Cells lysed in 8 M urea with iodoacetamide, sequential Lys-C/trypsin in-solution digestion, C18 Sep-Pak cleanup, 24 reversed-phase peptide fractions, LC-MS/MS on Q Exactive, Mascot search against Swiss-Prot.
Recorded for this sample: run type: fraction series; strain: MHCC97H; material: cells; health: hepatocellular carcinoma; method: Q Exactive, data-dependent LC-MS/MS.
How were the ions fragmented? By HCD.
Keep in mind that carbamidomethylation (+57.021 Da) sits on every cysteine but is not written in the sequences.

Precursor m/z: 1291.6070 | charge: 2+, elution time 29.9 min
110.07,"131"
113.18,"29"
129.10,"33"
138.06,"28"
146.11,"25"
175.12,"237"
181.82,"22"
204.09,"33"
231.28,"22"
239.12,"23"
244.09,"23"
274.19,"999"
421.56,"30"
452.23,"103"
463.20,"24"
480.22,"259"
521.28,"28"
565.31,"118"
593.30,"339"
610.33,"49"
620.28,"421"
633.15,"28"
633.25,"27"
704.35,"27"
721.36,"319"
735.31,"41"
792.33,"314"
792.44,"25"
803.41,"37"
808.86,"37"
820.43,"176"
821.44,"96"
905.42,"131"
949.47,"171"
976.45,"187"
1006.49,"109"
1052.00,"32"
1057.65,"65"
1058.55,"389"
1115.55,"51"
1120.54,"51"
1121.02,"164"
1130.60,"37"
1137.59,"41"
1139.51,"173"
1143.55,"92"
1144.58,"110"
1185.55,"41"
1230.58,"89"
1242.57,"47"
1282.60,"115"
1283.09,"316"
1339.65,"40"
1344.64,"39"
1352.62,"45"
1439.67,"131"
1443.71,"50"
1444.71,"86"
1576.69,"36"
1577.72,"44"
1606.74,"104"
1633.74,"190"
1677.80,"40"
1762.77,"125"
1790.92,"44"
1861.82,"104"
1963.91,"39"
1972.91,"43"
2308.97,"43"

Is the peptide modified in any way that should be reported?
Modifications to report: none.

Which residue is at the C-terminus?
Arginine, R.

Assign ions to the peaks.
110.07 immonium H
175.12 y1
244.09 int NE
274.19 y2
452.23 a4
463.20 b4-NH3
480.22 b4
565.31 a5
593.30 b5
620.28 y5
721.36 b6
735.31 y6
792.33 y7
803.41 b7-NH3
808.86 y15-NH3^2
820.43 b7
905.42 y8
949.47 b8
976.45 y9
1006.49 b9
1052.00 y19^2
1120.54 y20^2
1139.51 y10
1143.55 b10
1230.58 b11
1282.60 prec-H2O^2
1283.09 prec-NH3^2
1344.64 b12
1352.62 y12
1439.67 y13
1443.71 b13
1444.71 b13 M+1
1576.69 y14
1606.74 b14
1633.74 y15
1677.80 b15
1762.77 y16
1861.82 y17
1972.91 y18-NH3

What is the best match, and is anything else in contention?
VNEHLQVEGHSNVYAIGDCADVR - 99%

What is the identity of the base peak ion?
That's y2 at m/z 274.19, in other words the last 2 residues (VR), charge 1+.

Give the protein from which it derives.
Ferroptosis suppressor protein 1 (AIFM2, Q9BRQ8), residues 268 to 290.